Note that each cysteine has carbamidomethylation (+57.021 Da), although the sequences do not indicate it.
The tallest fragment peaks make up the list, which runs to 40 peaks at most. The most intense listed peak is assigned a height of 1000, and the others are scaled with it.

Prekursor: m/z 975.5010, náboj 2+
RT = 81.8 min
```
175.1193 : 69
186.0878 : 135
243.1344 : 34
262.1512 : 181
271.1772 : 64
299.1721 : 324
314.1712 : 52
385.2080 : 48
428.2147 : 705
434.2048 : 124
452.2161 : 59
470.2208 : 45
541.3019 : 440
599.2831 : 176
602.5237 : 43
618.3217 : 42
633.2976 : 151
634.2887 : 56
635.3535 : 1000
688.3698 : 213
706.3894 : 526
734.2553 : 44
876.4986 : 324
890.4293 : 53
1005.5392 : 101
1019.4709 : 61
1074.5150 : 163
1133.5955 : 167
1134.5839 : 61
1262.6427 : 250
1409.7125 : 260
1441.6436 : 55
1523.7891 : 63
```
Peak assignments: 175.1193 (y_1 +R), 262.1512 (y_2 +S), 635.3535 (y_5 +PYL), 706.3894 (y_6 +A), 876.4986 (y_8 +GL), 1005.5392 (y_9 +E), 1133.5955 (y_10 +Q), 1262.6427 (y_11 +E), 1409.7125 (y_12 +F), 186.0878 (b_2 +(carb)-AA), 299.1721 (b_3 +L), 428.2147 (b_4 +E), 541.3019 (b_5 +L), 688.3698 (b_6 +F), 1074.5150 (b_9 +EQE), 618.3217 (y_5-NH3), 271.1772 (a_3), 243.1344 (int. LE), 314.1712 (int. ALE)
Suggested sequence: (carb)-AALELFEQEGLAPYLSR (90%)
Calculated monoisotopic mass: 1948.9894 Da
Precursor mass error: -1.0 ppm
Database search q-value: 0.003
Source protein: Bifunctional ligase/repressor BirA (birA, P06709)
Species: Escherichia coli
Neutral mass: 1948.987 Da

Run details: Taxonomy: Mus musculus. Protease for the digest: trypsin. MS instrument: Q Exactive | fragmentation: HCD.